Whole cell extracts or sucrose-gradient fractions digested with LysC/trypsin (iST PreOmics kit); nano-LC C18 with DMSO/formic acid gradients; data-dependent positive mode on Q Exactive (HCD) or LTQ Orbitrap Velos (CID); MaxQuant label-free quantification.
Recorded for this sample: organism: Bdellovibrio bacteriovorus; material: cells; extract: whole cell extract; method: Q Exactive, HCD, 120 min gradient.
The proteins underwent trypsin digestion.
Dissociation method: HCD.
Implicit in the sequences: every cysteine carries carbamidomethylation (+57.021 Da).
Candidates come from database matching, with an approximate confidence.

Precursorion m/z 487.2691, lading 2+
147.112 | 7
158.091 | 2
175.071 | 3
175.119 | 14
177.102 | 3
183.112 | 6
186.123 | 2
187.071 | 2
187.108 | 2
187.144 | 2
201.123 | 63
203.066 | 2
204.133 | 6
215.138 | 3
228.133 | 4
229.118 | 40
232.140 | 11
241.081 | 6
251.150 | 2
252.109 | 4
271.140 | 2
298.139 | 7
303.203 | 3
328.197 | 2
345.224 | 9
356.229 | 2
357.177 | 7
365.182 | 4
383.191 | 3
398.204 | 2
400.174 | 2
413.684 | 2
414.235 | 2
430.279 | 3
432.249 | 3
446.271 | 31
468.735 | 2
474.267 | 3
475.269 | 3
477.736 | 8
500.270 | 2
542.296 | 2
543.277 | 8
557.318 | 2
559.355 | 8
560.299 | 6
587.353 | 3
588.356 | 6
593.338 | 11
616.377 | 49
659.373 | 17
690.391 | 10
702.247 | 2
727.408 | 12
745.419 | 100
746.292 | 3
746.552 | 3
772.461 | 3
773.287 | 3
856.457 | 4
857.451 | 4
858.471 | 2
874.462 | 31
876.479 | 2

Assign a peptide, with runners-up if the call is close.
VEEGLTLGR
Probability correct: 0.99
Other candidates: none close

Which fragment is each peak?
* 158.091 = y1-NH3
* 175.119 = y1
* 187.071 = int(EG)
* 187.144 = int(LT-CO)
* 201.123 = a2
* 215.138 = int(LT)
* 229.118 = b2
* 232.140 = y2
* 328.197 = y3-NH3
* 345.224 = y3
* 446.271 = y4
* 559.355 = y5
* 616.377 = y6
* 727.408 = y7-H2O
* 745.419 = y7
* 856.457 = y8-H2O
* 874.462 = y8
Probable second peptide in the scan: NHGYDDAPYAALR, 3+, precursor 488.23. Ions: b2 252.109, y4 430.279, y5 593.338, y6 690.391, b6 702.247, b7 773.287